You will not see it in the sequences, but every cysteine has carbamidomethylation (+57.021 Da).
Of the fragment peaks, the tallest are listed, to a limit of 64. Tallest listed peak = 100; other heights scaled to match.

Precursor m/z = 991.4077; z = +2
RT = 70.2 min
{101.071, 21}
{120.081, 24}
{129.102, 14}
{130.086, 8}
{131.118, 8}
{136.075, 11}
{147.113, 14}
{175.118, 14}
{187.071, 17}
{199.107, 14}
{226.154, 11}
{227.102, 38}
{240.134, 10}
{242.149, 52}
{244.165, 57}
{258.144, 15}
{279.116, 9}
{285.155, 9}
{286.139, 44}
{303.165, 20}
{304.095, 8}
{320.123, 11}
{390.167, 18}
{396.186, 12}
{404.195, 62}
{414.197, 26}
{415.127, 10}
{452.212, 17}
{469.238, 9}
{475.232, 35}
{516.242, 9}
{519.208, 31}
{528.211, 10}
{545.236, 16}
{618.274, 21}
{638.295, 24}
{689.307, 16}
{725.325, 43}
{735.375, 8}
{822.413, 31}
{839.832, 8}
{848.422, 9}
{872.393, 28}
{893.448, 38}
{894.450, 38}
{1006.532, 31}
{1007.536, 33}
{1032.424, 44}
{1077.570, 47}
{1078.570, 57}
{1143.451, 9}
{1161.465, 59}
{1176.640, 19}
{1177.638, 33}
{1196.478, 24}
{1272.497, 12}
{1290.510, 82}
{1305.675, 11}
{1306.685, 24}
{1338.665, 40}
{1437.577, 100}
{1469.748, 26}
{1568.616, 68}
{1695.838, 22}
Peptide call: GDLQMFEECFSYACPK - 0.99
PTMs: only the fixed ones
Elemental formula: C86H124N20O28S3
Calculated monoisotopic mass: 1980.8056 Da
Error: -2.4 ppm
Matched intensity: 54%
Bonds covered: 13 of 15
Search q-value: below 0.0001
Protein: Eukaryotic translation initiation factor 3 subunit L (LOC116289551, A0A6P8H9Y3)
Measured neutral mass: 1980.801 Da
Ion assignments: 147.113 -> y1, 244.165 -> y2, 404.195 -> y3, 475.232 -> y4, 638.295 -> y5, 725.325 -> y6, 872.393 -> y7, 1032.424 -> y8, 1161.465 -> y9, 1290.510 -> y10, 1437.577 -> y11, 1568.616 -> y12, 286.139 -> b3, 414.197 -> b4, 545.236 -> b5, 129.102 -> y1-H2O, 130.086 -> y1-NH3, 226.154 -> y2-H2O, 1143.451 -> y9-H2O, 1272.497 -> y10-H2O, 839.832 -> y13-H2O++, 396.186 -> b4-H2O, 528.211 -> b5-NH3, 258.144 -> a3, 242.149 -> internal-LQ, 279.116 -> internal-MF, 101.071 -> imm Q, 120.081 -> imm F, 136.075 -> imm Y

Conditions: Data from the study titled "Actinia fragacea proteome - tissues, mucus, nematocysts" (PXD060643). The biological material was derived from Actinia fragacea. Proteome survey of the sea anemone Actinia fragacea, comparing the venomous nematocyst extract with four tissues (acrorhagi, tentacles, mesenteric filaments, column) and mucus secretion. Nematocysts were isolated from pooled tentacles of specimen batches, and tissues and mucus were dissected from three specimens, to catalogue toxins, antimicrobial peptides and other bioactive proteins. Sample details: material: nematocysts; extract: SDT buffer protein extract, trypsin digest. Proteolytic enzyme: trypsin. MS/MS acquired on Q Exactive HF.